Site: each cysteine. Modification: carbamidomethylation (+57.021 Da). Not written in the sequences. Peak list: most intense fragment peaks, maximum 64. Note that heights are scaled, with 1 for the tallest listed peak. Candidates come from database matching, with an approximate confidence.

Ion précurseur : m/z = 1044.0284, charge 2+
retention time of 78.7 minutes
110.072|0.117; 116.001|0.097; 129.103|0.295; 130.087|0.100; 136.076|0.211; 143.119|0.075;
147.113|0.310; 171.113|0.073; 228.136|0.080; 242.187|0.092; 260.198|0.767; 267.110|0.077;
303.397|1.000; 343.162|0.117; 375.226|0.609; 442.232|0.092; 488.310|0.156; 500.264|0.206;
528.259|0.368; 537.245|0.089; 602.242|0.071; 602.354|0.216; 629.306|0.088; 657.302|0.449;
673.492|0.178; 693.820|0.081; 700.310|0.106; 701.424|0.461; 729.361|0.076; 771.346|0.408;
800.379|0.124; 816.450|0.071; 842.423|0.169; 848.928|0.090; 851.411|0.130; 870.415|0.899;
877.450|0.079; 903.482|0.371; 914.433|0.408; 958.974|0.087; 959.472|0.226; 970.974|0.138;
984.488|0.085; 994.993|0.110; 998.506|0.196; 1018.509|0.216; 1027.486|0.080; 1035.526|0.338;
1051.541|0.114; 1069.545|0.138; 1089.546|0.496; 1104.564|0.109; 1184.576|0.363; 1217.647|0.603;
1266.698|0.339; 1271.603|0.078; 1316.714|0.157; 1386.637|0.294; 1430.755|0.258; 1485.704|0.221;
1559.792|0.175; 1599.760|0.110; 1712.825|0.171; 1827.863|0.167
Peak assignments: y(1) = 147.113, y(2) = 260.198, y(3) = 375.226, y(4) = 488.310, y(5) = 602.354, y(6) = 701.424, y(7) = 816.450, y(8) = 903.482, y(9) = 1018.509, y(10) = 1089.546, y(11) = 1217.647, y(12) = 1316.714, y(13) = 1430.755, y(14) = 1559.792, y(15)++ = 848.928, y(16)++ = 877.450, y(17)++ = 958.974, b(2) = 171.113, b(5) = 528.259, b(6) = 657.302, b(7) = 771.346, b(8) = 870.415, b(9) = 998.506, b(10) = 1069.545, b(11) = 1184.576, b(12) = 1271.603, b(13) = 1386.637, b(13)++ = 693.820, b(14) = 1485.704, b(15) = 1599.760, b(15)++ = 800.379, b(16) = 1712.825, b(17) = 1827.863, b(17)++ = 914.433, b(18)++ = 970.974, y(1)-H2O = 129.103, y(1)-NH3 = 130.087, y(2)-H2O = 242.187, b(10)-H2O = 1051.541, a(2) = 143.119, a(5) = 500.264, a(6) = 629.306, a(8) = 842.423, internal-NI = 228.136, internal-HE = 267.110, internal-ENV = 343.162, internal-DVNI = 442.232, H immonium = 110.072, Y immonium = 136.076
Proposed sequence: VAYGHENVKADSDVNIDLK (99%)
Modified residues: none
Molecular formula: C90H143N25O32
Calculated monoisotopic mass: 2086.0331 Da
Error: +4.4 ppm
Cleavages seen: 17 of 18
Source protein: Voltage-dependent anion-selective channel (porin, Q94920)
Observed mass: 2086.042 Da
Order not shown by the fragments: V1-A2

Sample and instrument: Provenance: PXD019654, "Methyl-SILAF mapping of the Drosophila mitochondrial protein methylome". This one is from Drosophila melanogaster. Protease: trypsin. Fragmentation type: HCD.